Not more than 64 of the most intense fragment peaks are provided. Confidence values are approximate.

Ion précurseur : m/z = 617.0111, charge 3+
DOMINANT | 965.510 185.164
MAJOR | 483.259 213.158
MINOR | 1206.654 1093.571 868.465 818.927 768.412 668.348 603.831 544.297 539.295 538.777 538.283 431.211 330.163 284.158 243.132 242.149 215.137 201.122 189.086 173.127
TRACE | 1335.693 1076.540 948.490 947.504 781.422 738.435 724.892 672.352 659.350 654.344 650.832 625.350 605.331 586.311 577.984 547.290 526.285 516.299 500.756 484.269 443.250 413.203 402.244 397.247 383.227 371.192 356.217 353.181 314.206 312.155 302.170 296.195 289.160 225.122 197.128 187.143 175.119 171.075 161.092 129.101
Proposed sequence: VLTSLELQPSLEHINR, probability 99%
PTMs: none | Precursor mass error: +0.5 ppm | Matched intensity: 89% | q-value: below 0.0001 | Measured neutral mass: 1848.011 Da | Order taken from the database: V1-L2, E12-H13
Ion assignments: 161.09 -> int(TS-CO) | 171.08 -> int(TS-H2O) | 173.13 -> int(SL-CO) | 175.12 -> y1 | 185.16 -> a2 | 187.14 -> int(LT-CO) | 189.09 -> int(TS) | 197.13 -> int(LT-H2O) | 201.12 -> int(SL) | 213.16 -> b2 | 215.14 -> int(LT) | 225.12 -> int(LE-H2O) | 242.15 -> int(LQ) | 243.13 -> int(LE) | 284.16 -> int(LTS-H2O) | 289.16 -> y2 | 296.20 -> b3-H2O | 302.17 -> int(LTS) | 312.16 -> int(SLE-H2O) | 314.21 -> b3 | 330.16 -> int(SLE) | 353.18 -> int(ELQ-H2O) | 356.22 -> int(LEL) | 371.19 -> int(ELQ) | 383.23 -> b4-H2O | 402.24 -> y3 | 431.21 -> int(TSLE) | 443.25 -> int(SLEL) | 483.26 -> y8^2 | 538.28 -> y9-H2O^2 | 538.78 -> y9-NH3^2 | 547.29 -> y9^2 | 603.83 -> y10^2 | 625.35 -> b6-H2O | 659.35 -> y11-H2O^2 | 668.35 -> y5 | 724.89 -> y12^2 | 738.44 -> b7-H2O | 768.41 -> y13^2 | 781.42 -> y6 | 818.93 -> y14^2 | 868.47 -> y7 | 947.50 -> y8-H2O | 948.49 -> y8-NH3 | 965.51 -> y8 | 1076.54 -> y9-NH3 | 1093.57 -> y9 | 1206.65 -> y10 | 1335.69 -> y11

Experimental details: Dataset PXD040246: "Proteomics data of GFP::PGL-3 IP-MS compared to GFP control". The sample comes from Caenorhabditis elegans. The sample: material: embryos; treatment: heat stress (26 °C); extract: GFP-Trap immunoprecipitation. Proteolytic enzyme: trypsin. Mass spectrometer Orbitrap Exploris 480, fragmentation HCD.